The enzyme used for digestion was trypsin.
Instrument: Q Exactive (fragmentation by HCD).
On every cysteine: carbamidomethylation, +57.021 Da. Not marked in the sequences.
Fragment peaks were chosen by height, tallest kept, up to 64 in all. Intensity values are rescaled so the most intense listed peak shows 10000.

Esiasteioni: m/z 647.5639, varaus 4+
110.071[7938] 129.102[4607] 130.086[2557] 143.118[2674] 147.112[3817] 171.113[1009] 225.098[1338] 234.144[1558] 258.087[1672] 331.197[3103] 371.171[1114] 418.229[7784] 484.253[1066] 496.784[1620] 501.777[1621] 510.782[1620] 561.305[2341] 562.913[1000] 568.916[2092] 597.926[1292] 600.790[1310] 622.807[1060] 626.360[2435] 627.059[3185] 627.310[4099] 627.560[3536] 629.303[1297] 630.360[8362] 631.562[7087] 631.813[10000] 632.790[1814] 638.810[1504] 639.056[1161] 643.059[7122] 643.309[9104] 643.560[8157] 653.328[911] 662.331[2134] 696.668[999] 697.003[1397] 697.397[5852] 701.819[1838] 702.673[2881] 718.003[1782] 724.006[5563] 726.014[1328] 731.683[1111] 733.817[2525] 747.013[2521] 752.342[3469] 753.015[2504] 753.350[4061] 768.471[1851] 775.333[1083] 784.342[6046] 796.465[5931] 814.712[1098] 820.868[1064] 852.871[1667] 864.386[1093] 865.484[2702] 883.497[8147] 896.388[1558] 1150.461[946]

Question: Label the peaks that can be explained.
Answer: y(1) 147.11; y(2) 234.14; y(3) 331.20; y(4) 418.23; y(11)^2 632.79; y(13)^2 733.82; y(14)^2 784.34; y(15)^2 852.87; y(15)^3 568.92; y(16)^2 896.39; y(16)^3 597.93; b(2) 171.11; b(6) 626.36; b(7) 697.40; b(8) 796.47; b(9) 883.50; b(10)^2 510.78; b(11)^2 561.31; b(13)^2 662.33; b(20)^3 724.01; b(21)^3 753.02; y(1)-H2O 129.10; y(1)-NH3 130.09; y(11)-CH4SO^2 600.79; y(13)-CH4SO^2 701.82; y(14)-CH4SO^2 752.34; y(14)-H2O^2 775.33; y(15)-CH4SO^2 820.87; y(16)-CH4SO^2 864.39; b(9)-H2O 865.48; b(10)-H2O^2 501.78; b(13)-H2O^2 653.33; a(2) 143.12; a(8) 768.47; parent-CH4SO^4 631.56; parent-H2O^4 643.06; parent-NH3^4 643.31; int. SH 225.10; immonium H 110.07; parent-CH4SO^4 13C 631.81; parent-NH3^4 13C 643.56; b(21)^3 13C 753.35

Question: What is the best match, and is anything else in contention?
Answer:
- AVGRLEAVSHTSDM[Oxidation]HRGYADSPSK, probability 0.99

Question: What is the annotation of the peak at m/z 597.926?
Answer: m/z 597.926 is assigned as y(16)^3, that is, the last 16 residues (SHTSDMHRGYADSPSK), charge 3+.

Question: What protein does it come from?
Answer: Adenylyl cyclase-associated protein 1 (CAP1, Q01518), residues 14 to 37.

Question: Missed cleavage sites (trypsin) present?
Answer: missed=2; after R4 and R16.

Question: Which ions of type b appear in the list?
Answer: b2, b6, b7, b8, b9, b10, b11, b13, b20 and b21.